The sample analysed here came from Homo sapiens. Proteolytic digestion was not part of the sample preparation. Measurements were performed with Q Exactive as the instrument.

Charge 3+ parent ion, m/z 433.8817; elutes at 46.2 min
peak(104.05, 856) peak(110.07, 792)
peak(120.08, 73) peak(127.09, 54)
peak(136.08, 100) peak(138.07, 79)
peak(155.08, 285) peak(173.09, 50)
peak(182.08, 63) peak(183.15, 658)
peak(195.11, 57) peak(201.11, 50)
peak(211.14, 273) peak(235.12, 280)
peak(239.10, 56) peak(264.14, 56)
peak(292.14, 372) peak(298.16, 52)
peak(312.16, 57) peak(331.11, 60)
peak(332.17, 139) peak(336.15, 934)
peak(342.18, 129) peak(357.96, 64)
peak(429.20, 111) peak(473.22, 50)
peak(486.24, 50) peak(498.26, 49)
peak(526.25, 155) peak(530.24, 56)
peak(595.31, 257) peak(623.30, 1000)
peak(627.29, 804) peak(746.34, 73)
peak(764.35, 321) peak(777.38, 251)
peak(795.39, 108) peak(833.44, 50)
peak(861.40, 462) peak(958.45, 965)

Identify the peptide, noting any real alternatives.
MPLPPHPGHPGY [0.99]

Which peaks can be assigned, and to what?
104.05 is M immonium | 110.07 is H immonium | 127.09 is internal-PG-CO | 136.08 is Y immonium | 155.08 is internal-PG | 182.08 is y_1+ | 183.15 is internal-PL-CO | 195.11 is internal-PP | 201.11 is a_2+ | 211.14 is internal-PL | 235.12 is internal-PH | 239.10 is y_2+ | 292.14 is internal-HPG | 332.17 is internal-PPH | 336.15 is y_3+ | 342.18 is b_3+ | 429.20 is internal-HPGH | 473.22 is y_4+ | 486.24 is internal-PPHPG | 526.25 is internal-PHPGH | 530.24 is y_5+ | 623.30 is internal-PPHPGH | 627.29 is y_6+ | 764.35 is y_7+ | 861.40 is y_8+ | 958.45 is y_9+